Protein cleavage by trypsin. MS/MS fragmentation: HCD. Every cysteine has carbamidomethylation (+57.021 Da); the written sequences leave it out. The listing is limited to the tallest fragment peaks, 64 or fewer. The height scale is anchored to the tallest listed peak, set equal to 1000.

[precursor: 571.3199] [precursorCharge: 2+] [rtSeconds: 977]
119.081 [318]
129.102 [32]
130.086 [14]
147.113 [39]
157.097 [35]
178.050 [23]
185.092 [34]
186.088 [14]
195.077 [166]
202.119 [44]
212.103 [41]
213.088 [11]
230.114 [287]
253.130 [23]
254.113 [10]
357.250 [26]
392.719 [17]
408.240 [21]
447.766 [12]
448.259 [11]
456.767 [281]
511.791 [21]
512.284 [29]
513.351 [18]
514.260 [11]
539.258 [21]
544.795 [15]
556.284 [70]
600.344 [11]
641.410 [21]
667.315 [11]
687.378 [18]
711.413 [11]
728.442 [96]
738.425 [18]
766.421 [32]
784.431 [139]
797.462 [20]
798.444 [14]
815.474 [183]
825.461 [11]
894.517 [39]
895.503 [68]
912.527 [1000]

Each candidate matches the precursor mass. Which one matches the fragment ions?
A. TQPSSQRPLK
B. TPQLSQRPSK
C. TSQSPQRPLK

A fits best. How many b and y ions match? 10 for A, 3 for B and 4 for C.

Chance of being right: 0.99
Assignments: 147.113 [y1]; 357.250 [y3]; 513.351 [y4]; 641.410 [y5]; 728.442 [y6]; 815.474 [y7]; 408.240 [y7^2+]; 912.527 [y8]; 456.767 [y8^2+]; 230.114 [b2]; 129.102 [y1-18]; 130.086 [y1-17]; 711.413 [y6-17]; 797.462 [y7-18]; 798.444 [y7-17]; 894.517 [y8-18]; 895.503 [y8-17]; 447.766 [y8-18^2+]; 511.791 [y9-18^2+]; 512.284 [y9-17^2+]; 212.103 [b2-18]; 213.088 [b2-17]; 202.119 [a2]; 157.097 [PS-28 internal]; 185.092 [PS internal]; 556.284 [PSSQR internal]